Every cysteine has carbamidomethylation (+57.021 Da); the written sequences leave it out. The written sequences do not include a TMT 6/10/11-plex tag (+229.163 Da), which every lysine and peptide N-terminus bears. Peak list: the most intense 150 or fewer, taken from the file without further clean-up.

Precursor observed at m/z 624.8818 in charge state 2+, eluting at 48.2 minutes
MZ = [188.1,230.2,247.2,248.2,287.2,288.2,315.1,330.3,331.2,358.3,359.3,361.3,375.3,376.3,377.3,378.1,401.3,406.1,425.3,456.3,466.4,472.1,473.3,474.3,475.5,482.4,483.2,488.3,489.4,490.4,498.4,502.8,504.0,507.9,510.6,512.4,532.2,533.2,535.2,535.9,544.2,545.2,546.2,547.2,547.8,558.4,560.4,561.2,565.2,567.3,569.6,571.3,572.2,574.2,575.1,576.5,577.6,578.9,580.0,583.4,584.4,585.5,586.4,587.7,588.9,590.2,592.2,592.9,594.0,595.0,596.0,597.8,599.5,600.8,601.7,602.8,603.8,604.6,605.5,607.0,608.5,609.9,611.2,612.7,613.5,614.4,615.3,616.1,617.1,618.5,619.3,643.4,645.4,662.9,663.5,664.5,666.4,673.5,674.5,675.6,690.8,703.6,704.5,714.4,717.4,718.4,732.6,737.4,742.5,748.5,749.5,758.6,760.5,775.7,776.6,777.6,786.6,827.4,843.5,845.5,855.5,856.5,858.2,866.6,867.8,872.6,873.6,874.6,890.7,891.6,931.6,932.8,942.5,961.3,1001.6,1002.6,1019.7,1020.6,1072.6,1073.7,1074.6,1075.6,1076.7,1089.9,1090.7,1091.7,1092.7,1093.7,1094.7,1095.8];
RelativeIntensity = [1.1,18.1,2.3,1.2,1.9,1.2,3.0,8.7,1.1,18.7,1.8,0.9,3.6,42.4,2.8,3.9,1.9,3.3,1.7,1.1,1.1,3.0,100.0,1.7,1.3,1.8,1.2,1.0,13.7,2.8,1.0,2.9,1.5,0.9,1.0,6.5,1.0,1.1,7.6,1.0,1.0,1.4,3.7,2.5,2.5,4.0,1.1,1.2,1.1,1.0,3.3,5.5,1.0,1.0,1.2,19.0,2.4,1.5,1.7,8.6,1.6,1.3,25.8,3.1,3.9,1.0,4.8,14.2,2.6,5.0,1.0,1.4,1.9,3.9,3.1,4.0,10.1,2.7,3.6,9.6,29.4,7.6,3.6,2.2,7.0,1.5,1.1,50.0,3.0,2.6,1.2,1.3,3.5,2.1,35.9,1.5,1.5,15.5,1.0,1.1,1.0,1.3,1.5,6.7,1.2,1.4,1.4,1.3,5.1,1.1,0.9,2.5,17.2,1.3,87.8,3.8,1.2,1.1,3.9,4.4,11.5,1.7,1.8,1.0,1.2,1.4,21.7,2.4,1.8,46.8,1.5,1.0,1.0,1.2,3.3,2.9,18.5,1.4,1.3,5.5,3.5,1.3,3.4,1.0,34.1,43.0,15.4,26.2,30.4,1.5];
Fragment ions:
376.3,y1
489.4,y2
576.5,y3
663.5,y4
776.6,y5
891.6,y6
358.3,b1
473.3,b2
586.4,b3
673.5,b4
760.5,b5
873.6,b6
758.6,y5-H2O
742.5,b5-H2O
855.5,b6-H2O
330.3,a1
845.5,a6
616.1,precursor-H2O++
377.3,y1 13C
474.3,b2 13C
490.4,y2 13C
577.6,y3 13C
664.5,y4 13C
674.5,b4 13C
777.6,y5 13C
Peptide call: QDLSSIK
Posterior probability: 0.99
Lower-ranked matches: n/a
Chemical formula: C49[13C]8H99N11[15N]2O17
Theoretical neutral mass: 1247.7491 Da
Bonds covered: 6 of 6
Protein match: DNA excision repair protein ERCC-6-like (ERCC6L, Q2NKX8)
Location: 787-793
Order not shown by the fragments: none

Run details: The sample is from Homo sapiens. Conditions of this sample: run type: fraction series; strain: Jurkat; material: cells; health: T-cell acute lymphoblastic leukemia cell line; time: 4 hours; tmt channels: vehicle (DMSO) x3, ALV1 1 µM, ALV2 1 µM; fraction: 12. Protease: trypsin. MS2 spectra: CID, acquired on Orbitrap Fusion Lumos. Fragment m/z values are accurate only to about 0.5.